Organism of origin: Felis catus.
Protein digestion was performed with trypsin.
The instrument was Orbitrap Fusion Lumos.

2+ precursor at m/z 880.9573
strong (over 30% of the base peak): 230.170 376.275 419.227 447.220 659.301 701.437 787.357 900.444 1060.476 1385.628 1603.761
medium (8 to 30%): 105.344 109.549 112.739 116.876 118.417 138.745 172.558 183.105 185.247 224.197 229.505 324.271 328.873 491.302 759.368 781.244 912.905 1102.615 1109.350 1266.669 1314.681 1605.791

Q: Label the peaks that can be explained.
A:
mz,ion
376.28,y1 +K[+229.1629]
491.30,y2 +D
701.44,y4 +PL
1102.62,y7 +QLC[+57.0215]
1314.68,y9 +PD
447.22,b2 +[+229.1629]-GC[+57.0215]
659.30,b4 +PD
787.36,b5 +Q
900.44,b6 +L
1060.48,b7 +C[+57.0215]
1385.63,b10 +PLD
419.23,a2
759.37,a5
230.17,tag ion

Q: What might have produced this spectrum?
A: [+229.1629]-GC[+57.0215]PDQLC[+57.0215]PLDK[+229.1629]
Match confidence: almost certain, 99%

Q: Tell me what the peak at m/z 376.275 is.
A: m/z 376.275 corresponds to y1, i.e. the last residue (K), charge 1+.